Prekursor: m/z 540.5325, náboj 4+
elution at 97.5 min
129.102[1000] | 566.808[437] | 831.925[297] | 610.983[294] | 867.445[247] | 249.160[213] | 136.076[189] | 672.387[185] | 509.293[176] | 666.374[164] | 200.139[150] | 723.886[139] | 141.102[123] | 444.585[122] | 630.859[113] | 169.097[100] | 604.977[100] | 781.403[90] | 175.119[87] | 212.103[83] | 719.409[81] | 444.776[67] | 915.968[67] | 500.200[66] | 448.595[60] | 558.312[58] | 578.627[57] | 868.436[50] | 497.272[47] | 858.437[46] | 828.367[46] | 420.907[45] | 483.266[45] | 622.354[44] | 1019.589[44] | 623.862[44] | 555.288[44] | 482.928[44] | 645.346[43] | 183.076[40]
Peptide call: (+42.01)-SAKPATDDAKDELLSPFRR [0.99]
Molecular formula: C93H151N27O32; Theoretical neutral mass: 2158.1018 Da; Intensity explained: 60%; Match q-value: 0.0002; Species: Saccharomyces cerevisiae; Observed mass: 2158.101 Da; Stretches of unproven order: S1-K3, L13-R18
Fragment matches:
- 141.102: internal PA-CO
- 169.097: internal PA
- 175.119: y1
- 183.076: b2-H2O
- 200.139: internal AK
- 420.907: y10+++
- 444.585: y11+++
- 444.776: y7++
- 482.928: y12+++
- 483.266: y12+++ M+1
- 497.272: b5
- 500.200: internal PATDD
- 509.293: y8++
- 558.312: y4-NH3
- 566.808: y9++
- 578.627: y15+++
- 610.983: y16+++
- 630.859: y10++
- 645.346: y5-NH3
- 666.374: y11++
- 723.886: y12++
- 781.403: y13++
- 828.367: b8
- 831.925: y14++
- 858.437: y15-H2O++
- 867.445: y15++
- 915.968: y16++

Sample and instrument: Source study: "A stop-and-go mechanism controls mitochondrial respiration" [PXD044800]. The origin of the sample is Saccharomyces cerevisiae. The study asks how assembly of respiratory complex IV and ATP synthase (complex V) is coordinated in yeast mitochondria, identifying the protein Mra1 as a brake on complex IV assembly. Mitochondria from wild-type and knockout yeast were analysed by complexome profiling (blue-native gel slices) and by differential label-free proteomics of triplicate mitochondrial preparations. Experimental condition: material: mitochondria. Digest: trypsin. The peptides were measured on Orbitrap Exploris 480.